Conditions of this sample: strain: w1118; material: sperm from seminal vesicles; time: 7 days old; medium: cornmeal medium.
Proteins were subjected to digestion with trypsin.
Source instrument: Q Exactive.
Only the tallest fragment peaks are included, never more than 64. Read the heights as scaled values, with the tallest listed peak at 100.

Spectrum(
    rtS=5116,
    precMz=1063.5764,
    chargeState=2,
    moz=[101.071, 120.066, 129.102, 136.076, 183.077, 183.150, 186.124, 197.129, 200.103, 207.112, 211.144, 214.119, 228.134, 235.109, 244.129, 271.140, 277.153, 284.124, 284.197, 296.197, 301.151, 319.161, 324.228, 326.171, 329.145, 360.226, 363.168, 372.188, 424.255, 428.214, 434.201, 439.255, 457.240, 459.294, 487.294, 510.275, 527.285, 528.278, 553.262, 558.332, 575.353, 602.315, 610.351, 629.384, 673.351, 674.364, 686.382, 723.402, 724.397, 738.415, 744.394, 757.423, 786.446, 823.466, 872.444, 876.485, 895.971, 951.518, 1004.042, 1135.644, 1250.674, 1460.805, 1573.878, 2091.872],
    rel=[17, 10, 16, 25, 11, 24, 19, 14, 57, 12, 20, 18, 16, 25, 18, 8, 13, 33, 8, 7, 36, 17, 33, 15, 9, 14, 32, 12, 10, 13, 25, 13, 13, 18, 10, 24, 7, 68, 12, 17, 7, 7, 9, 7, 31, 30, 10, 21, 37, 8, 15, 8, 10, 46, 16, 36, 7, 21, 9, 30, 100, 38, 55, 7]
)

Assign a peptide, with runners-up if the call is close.
NVDKAPVVQLADPLLYAQAT
Confidence in the match: 99%

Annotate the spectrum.
ion	m/z
b12	1250.674
b5	528.278
internal-AQ	200.103
b15	1573.878
b8	823.466
b14	1460.805
b7	724.397
y8	876.485
a3	301.151
internal-PLL	324.228
internal-ADP	284.124
internal-YAQ	363.168
b13^2+	674.364
b11	1135.644
internal-YA	235.109
Imm-Y	136.076
internal-YAQA	434.201
b5-H2O	510.275
internal-PL-CO	183.150
b9	951.518
internal-PL	211.144
a2	186.124
b2	214.119
internal-DK	244.129
Imm-Q	101.071
y3	319.161
internal-VQ	228.134
internal-DPL	326.171
internal-PV	197.129
b4	457.240
internal-DPLL	439.255
internal-QLAD	428.214
internal-LY	277.153
y4-H2O	372.188
internal-YA-CO	207.112
y5	553.262
internal-PVVQ	424.255
y1	120.066
internal-PLLY	487.294
internal-PLLYAQ	686.382
b3	329.145
b19^2+	1004.042
internal-AQA	271.140
internal-PVV	296.197

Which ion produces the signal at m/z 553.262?
m/z: 553.262 | Ion: y5 | Description: the last 5 residues (YAQAT), charge 1+

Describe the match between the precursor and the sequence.
The calculated value is m/z 1063.5782, and the resulting error is -1.7 ppm.